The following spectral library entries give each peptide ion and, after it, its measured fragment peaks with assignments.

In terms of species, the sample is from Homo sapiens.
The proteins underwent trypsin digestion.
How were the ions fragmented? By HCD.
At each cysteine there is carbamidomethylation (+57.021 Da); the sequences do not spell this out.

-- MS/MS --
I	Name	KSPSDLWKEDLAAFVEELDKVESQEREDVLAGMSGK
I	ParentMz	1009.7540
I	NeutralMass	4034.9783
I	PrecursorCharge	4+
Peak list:
956.465 | 100% (y34++++ iso2)
1005.745 | 99% (precursor-NH3++++ iso1)
956.215 | 93% (y34++++ iso1)
1005.495 | 93% (precursor-NH3++++)
978.223 | 80% (y35++++ iso2)
977.973 | 66% (y35++++ iso1)
955.965 | 43% (y34++++)
1005.244 | 40% (precursor-H2O++++)
977.721 | 36% (y35++++)
999.237 | 28%
129.102 | 28% (y1-H2O)
943.494 | 27%
931.964 | 23% (y17++)
844.435 | 22% (b15++)
794.902 | 21% (b14++)
999.488 | 21%
1087.527 | 18% (b19++)
998.745 | 17%
1175.063 | 15% (y21++)
973.475 | 15% (b17++)
721.365 | 15% (b13++)
998.991 | 15%
1274.614 | 13%
989.476 | 12% (y18++)
216.133 | 12% (b2)
995.728 | 12%
1002.245 | 12%
814.405 | 12% (b7)
753.861 | 11% (y14++)
1174.916 | 11%
1046.520 | 11% (y19++ iso1)
1298.629 | 11%
872.458 | 11%
991.979 | 11%
515.244 | 11% (b5)
1224.594 | 11% (y22++)
685.846 | 10% (b12++)
995.482 | 10%
1334.146 | 10%
1111.040 | 10% (y20++ iso1)
621.644 | 9% (y17+++)
628.327 | 9% (b6)
1113.602 | 9%
1092.524 | 9%
147.112 | 8% (y1)
472.252 | 8%
1137.220 | 8%
1001.996 | 8%
762.413 | 8% (y8)
867.915 | 8% (y16++)
967.700 | 7%
995.235 | 7%
204.133 | 7% (y2)
1303.960 | 7%
1046.019 | 7% (y19++)
1074.860 | 7% (y29+++)
1030.517 | 7% (b18++ iso1)
994.770 | 7%
908.952 | 7% (b16++)
291.165 | 7% (y3)
1303.296 | 7% (y35+++)
759.377 | 6%
1130.631 | 6%
952.086 | 6%
1110.540 | 6% (y20++)
998.249 | 6%
1032.834 | 6%
991.729 | 6%
557.805 | 6%
974.220 | 6%
818.377 | 5% (y15++)
967.944 | 5%
1011.428 | 5%
984.490 | 5%
992.494 | 5%
1298.149 | 5%
950.812 | 5% (y26+++)
740.693 | 5% (y20+++)
167.001 | 4%
1491.144 | 4%
998.505 | 4%
995.078 | 4%
1030.009 | 4% (b18++)
1274.304 | 4%
1152.077 | 4%
1032.152 | 4%
479.227 | 4% (y5)
581.793 | 4% (y11++)
1186.582 | 4%
783.705 | 4% (y21+++)
1002.476 | 4%
1278.960 | 4%
1056.564 | 4%
1266.133 | 4%
Assignment confidence: 0.99

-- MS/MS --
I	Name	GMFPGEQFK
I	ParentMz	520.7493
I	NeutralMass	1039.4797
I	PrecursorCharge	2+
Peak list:
705.358 | 100% (y6)
120.081 | 77% (F immonium)
353.182 | 49% (y6++)
299.062 | 31%
608.304 | 23% (y5)
113.071 | 20%
161.074 | 18% (a2)
189.069 | 17% (b2)
852.425 | 17% (y7)
301.060 | 16%
412.183 | 14% (PGEQ internal)
129.102 | 12% (y1-H2O)
167.056 | 11%
234.145 | 11%
426.717 | 9% (y7++)
147.113 | 9% (y1)
155.118 | 9%
641.846 | 8%
559.251 | 8% (PGEQF internal)
416.037 | 8%
149.075 | 7%
607.381 | 7%
888.503 | 7%
130.086 | 7% (y1-NH3)
345.976 | 7%
284.125 | 7% (PGE internal)
705.875 | 6%
240.097 | 6% (EQ-H2O internal)
260.107 | 6%
291.117 | 6%
417.035 | 5%
422.242 | 5% (y3)
754.356 | 5%
110.072 | 5%
687.348 | 5% (y6-H2O)
360.029 | 5%
494.300 | 5%
577.249 | 4%
344.976 | 4%
346.975 | 4%
775.422 | 4%
149.045 | 4%
347.229 | 4%
843.507 | 4%
641.352 | 4%
982.470 | 4%
531.253 | 4%
405.215 | 4% (y3-NH3)
294.182 | 4% (y2)
243.080 | 4%
688.343 | 4%
551.280 | 4% (y4)
404.230 | 3% (y3-H2O)
134.993 | 3%
644.371 | 3%
361.026 | 3%
415.037 | 3%
217.135 | 3% (FP-CO internal)
359.029 | 3%
784.334 | 3%
676.309 | 3%
260.140 | 3%
623.321 | 3%
336.138 | 3% (b3)
315.131 | 3% (GEQ internal)
288.135 | 3%
216.134 | 3%
301.151 | 3%
129.066 | 3%
281.050 | 2%
789.394 | 2%
155.082 | 2% (PG internal)
168.056 | 2%
513.302 | 2%
263.124 | 2%
258.106 | 2% (EQ internal)
239.095 | 2%
369.140 | 2%
187.144 | 2%
936.461 | 2%
917.452 | 2%
464.960 | 2%
212.103 | 2%
215.139 | 2%
223.063 | 2%
171.149 | 2%
804.357 | 2%
175.119 | 2%
697.367 | 2%
1064.523 | 2%
542.231 | 2%
422.760 | 2%
182.155 | 2%
650.358 | 2%
654.384 | 2%
586.326 | 2%
245.129 | 2% (FP internal)
283.049 | 2%
1042.606 | 2%
470.926 | 2%
Assignment confidence: 0.99

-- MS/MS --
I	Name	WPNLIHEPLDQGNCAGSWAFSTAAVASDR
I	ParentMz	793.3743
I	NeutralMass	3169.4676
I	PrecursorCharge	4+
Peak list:
618.321 | 100% (y6)
448.215 | 69% (y4)
689.358 | 66% (y7)
877.439 | 64% (y9)
1024.509 | 59% (y10)
547.284 | 57% (y5)
790.408 | 47% (y8)
936.428 | 29% (b17-H2O++)
1074.494 | 29% (b19++ iso1)
377.178 | 27% (y3)
841.413 | 24%
1095.547 | 24% (y11)
946.430 | 23%
945.946 | 21%
753.371 | 20%
1074.001 | 18% (b19++)
901.923 | 17% (b16++)
988.487 | 16%
1065.488 | 15% (b19-NH3++)
945.431 | 15% (b17++)
890.453 | 13% (b7)
837.886 | 12% (b14++)
993.059 | 12%
1038.467 | 11% (b18++)
873.908 | 11%
1215.620 | 10% (b10)
1009.465 | 10%
325.188 | 9% (PNL internal)
704.370 | 6% (PNLIHE internal)
992.558 | 5%
859.414 | 5%
625.292 | 5% (PLDQGN internal)
757.873 | 5% (b13++)
1029.505 | 5%
844.501 | 5%
716.999 | 5%
1182.555 | 5%
931.444 | 5%
686.980 | 5%
1016.463 | 5%
1030.455 | 5%
290.147 | 5% (y2)
1029.983 | 5%
980.946 | 5%
873.416 | 4% (b15++)
608.311 | 4% (b10++)
710.659 | 4%
1075.515 | 4%
876.974 | 4%
954.040 | 4%
300.133 | 4% (QGN internal)
1130.513 | 4%
1024.977 | 4%
683.316 | 4%
839.407 | 4%
2751.675 | 4%
965.433 | 4%
922.928 | 4%
932.935 | 4%
954.396 | 4%
528.926 | 4%
274.120 | 3% (SW internal)
893.389 | 3%
749.360 | 3% (b13-NH3++)
630.626 | 3%
601.943 | 3%
559.268 | 3%
677.316 | 3%
228.113 | 3%
242.114 | 3%
258.125 | 3% (WA internal)
824.398 | 3%
595.307 | 3%
490.136 | 3%
828.392 | 3%
850.884 | 3%
623.808 | 3%
360.150 | 3% (y3-NH3)
672.342 | 3% (b11++)
389.182 | 3%
653.202 | 3%
389.249 | 3%
273.119 | 2% (y2-NH3)
289.095 | 2% (CAG internal)
342.963 | 2%
224.102 | 2%
240.188 | 2%
Assignment confidence: 0.99

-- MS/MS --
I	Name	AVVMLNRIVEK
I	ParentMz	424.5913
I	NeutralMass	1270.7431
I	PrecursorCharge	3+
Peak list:
143.119 | 100% (a2)
551.335 | 78% (y9++)
501.796 | 57% (y8++)
871.543 | 47% (y7)
120.082 | 45%
171.114 | 35% (b2)
488.287 | 30%
368.201 | 28%
532.271 | 28%
203.123 | 27% (VM-CO internal)
250.990 | 25%
277.106 | 25%
359.243 | 25%
436.274 | 23% (y7++)
332.682 | 22%
758.455 | 21% (y6)
1002.581 | 21% (y8)
129.104 | 21% (y1-H2O)
155.119 | 21%
147.114 | 19% (y1)
258.147 | 19% (y2-H2O)
417.735 | 19%
826.508 | 18%
955.551 | 18%
231.118 | 17% (VM internal)
175.121 | 17%
727.434 | 15%
130.088 | 15% (y1-NH3)
319.118 | 15%
856.482 | 13%
171.100 | 12%
276.139 | 12%
637.375 | 11%
614.352 | 10%
187.146 | 10%
418.243 | 10%
157.051 | 9%
246.158 | 9%
798.506 | 8%
217.139 | 8%
474.756 | 5%
171.151 | 5% (VV-CO internal)
743.451 | 5%
630.357 | 4%
403.739 | 4%
628.356 | 4% (b6)
735.401 | 4%
270.183 | 4% (b3)
725.435 | 4%
854.528 | 4% (y7-NH3)
203.093 | 4%
699.438 | 4%
465.773 | 4%
522.318 | 4%
601.367 | 4% (y10++ iso1)
313.027 | 3%
470.277 | 3%
240.137 | 3%
149.119 | 3%
233.167 | 3%
542.823 | 3% (y9-NH3++)
853.528 | 3% (y7-H2O)
409.224 | 3%
600.867 | 3% (y10++)
875.478 | 3%
596.397 | 3%
515.276 | 3% (MLNR internal)
418.589 | 3% (precursor-H2O+++)
262.142 | 3%
528.329 | 3%
664.353 | 3%
545.151 | 3%
524.272 | 3%
360.720 | 3%
513.266 | 3%
570.338 | 3%
350.223 | 3%
158.094 | 3%
199.146 | 3% (VV internal)
209.117 | 3%
389.168 | 2%
331.180 | 2%
592.299 | 2%
215.141 | 2%
375.221 | 2% (y3)
157.135 | 2%
110.073 | 2%
136.077 | 2%
239.163 | 2%
190.268 | 2%
213.162 | 2% (IV internal)
277.158 | 2%
225.161 | 2%
197.131 | 2%
185.167 | 2% (IV-CO internal)
183.339 | 1%
122.083 | 1%
126.058 | 1%
137.062 | 1%
122.538 | 1%
Assignment confidence: 0.99

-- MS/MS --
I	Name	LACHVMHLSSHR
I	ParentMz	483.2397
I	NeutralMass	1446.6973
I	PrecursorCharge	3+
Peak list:
129.102 | 100%
110.072 | 93% (H immonium)
486.243 | 51% (y4)
724.359 | 47% (precursor++)
867.422 | 40% (y7)
599.329 | 39% (y5)
175.118 | 34% (y1)
552.279 | 27% (y9++)
912.855 | 26%
736.383 | 26% (y6)
667.810 | 23% (y11++)
298.098 | 20% (CH internal)
157.133 | 20% (a2)
837.443 | 18%
522.269 | 17%
577.304 | 13%
133.043 | 11% (C(cam) immonium)
397.164 | 10% (CHV internal)
197.164 | 9%
185.128 | 8% (b2)
581.303 | 8%
456.320 | 7%
466.303 | 7%
712.333 | 7% (b6)
445.545 | 7% (y11+++)
967.487 | 7%
399.210 | 7% (y3)
468.202 | 6% (ACHV internal)
237.135 | 6% (HV internal)
552.788 | 6%
713.051 | 6%
115.087 | 6%
101.108 | 6%
213.123 | 6%
886.376 | 6%
682.312 | 6%
209.140 | 6% (HV-CO internal)
130.087 | 5%
253.074 | 5%
449.879 | 5%
234.463 | 5%
120.080 | 5%
220.825 | 5%
147.612 | 4%
109.577 | 4%
118.874 | 4%
177.764 | 4%
Assignment confidence: 0.99